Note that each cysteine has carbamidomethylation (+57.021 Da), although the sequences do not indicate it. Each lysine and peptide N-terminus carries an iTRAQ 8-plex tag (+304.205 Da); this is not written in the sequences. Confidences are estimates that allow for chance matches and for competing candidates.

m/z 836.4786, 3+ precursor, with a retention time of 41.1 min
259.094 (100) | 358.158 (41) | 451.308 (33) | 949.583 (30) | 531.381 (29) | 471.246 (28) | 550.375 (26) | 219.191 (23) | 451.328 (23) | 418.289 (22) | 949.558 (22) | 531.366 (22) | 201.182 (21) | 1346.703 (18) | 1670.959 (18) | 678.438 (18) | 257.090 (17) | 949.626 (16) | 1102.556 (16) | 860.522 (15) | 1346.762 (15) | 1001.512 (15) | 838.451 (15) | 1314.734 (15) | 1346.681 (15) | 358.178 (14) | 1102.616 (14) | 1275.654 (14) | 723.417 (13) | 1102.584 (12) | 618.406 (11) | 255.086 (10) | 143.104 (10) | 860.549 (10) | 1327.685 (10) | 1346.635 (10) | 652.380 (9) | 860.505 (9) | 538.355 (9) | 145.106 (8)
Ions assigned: {"y1": 451.31, "y2": 550.38, "y3": 678.44, "y6": 949.58, "b1": 418.29, "b2": 531.38, "b3": 618.41, "b5": 860.55, "b10": 1275.65, "b11": 1346.70}
Proposed peptide: LISIEN(deam)GADGALVGTLQVK [0.70]

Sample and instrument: Sampled organism(s): Arachis hypogaea. Experimental condition: run type: fraction series; material: shell; extract: high-pH reversed-phase peptide fraction; itraq channels: mixed treatment conditions. The sample was digested using trypsin. Mass spectrometer used: TripleTOF 5600.